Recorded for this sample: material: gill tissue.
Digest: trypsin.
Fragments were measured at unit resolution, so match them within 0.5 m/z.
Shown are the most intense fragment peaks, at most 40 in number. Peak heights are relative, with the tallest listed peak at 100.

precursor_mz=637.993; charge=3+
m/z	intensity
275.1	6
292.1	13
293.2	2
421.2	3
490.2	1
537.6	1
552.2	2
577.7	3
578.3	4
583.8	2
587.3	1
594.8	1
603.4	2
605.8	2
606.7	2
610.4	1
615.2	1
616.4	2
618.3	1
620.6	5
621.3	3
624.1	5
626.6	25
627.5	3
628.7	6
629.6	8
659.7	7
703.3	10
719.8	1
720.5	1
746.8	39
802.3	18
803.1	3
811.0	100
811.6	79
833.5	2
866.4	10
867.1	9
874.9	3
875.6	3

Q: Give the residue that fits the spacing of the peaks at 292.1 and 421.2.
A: Measured gap 129.1 versus residue mass 129.0: a match to glutamate (E).

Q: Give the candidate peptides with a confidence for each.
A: YQESSASVNLITENTKK (99%)

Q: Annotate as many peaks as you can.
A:
mz,ion
624.1,y11^2
659.7,y12^2 +A
746.8,y14^2 +SS
811.0,y15^2 +E
583.8,y16^3 +Q
292.1,b2 +YQ
421.2,b3 +E
802.3,y15-18^2 or y15-17^2
866.4,y16-17^2 or y16-18^2